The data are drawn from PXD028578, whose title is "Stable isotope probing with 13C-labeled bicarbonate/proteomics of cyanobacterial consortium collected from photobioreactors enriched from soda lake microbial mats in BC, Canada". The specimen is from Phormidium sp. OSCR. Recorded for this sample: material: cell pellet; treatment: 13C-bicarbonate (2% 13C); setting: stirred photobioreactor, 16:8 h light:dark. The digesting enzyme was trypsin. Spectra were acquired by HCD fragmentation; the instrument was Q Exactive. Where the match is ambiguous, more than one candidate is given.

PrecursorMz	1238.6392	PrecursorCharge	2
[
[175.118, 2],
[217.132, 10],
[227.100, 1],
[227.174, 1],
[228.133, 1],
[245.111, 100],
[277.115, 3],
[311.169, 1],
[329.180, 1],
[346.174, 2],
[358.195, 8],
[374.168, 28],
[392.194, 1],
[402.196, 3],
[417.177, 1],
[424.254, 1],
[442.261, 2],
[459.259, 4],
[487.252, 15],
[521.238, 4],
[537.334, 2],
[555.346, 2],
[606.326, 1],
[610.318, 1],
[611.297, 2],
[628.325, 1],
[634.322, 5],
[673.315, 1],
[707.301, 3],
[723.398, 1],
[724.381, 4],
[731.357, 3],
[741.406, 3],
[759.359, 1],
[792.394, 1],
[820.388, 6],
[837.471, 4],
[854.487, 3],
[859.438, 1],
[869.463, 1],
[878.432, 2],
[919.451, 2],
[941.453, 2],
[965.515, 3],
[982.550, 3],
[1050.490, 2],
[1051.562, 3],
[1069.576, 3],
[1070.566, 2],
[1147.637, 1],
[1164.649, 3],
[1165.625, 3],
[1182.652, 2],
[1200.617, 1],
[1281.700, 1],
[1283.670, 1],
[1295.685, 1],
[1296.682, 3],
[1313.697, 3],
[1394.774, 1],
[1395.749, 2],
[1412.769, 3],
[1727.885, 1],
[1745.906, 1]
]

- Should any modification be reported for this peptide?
  None.

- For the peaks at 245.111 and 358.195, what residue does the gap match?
  The spacing comes out at 113.084. That corresponds to leucine or isoleucine (L/I), residue mass 113.084.

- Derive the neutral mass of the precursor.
  Using (m/z − 1.00728) × 2, the mass is 2475.264 Da.

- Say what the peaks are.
  227.100 is y2-H2O, 227.174 is b2, 228.133 is int LN, 245.111 is y2, 277.115 is int EF, 311.169 is int LNT-H2O, 329.180 is int LNT, 358.195 is y3, 374.168 is int EFP, 392.194 is int FPF, 417.177 is int MVGE, 424.254 is b4-H2O, 442.261 is b4, 487.252 is int PFEI, 521.238 is int EFPF, 537.334 is b5-H2O, 555.346 is b5, 723.398 is b7-H2O, 724.381 is b7-NH3, 731.357 is y6, 741.406 is b7, 837.471 is b8-NH3, 854.487 is b8, 878.432 is y7, 965.515 is b9-NH3, 982.550 is b9, 1051.562 is b10-H2O, 1069.576 is b10, 1164.649 is b11-H2O, 1165.625 is b11-NH3, 1182.652 is b11, 1295.685 is b12-H2O, 1296.682 is b12-NH3, 1313.697 is b12, 1394.774 is b13-H2O, 1395.749 is b13-NH3, 1412.769 is b13, 1727.885 is b16-H2O, 1745.906 is b16

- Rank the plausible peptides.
  ILNTLGELQSLMVGEFPFEIPE
Conf.: 99%

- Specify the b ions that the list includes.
  b2, b4, b5, b7, b8, b9, b10, b11, b12, b13 and b16.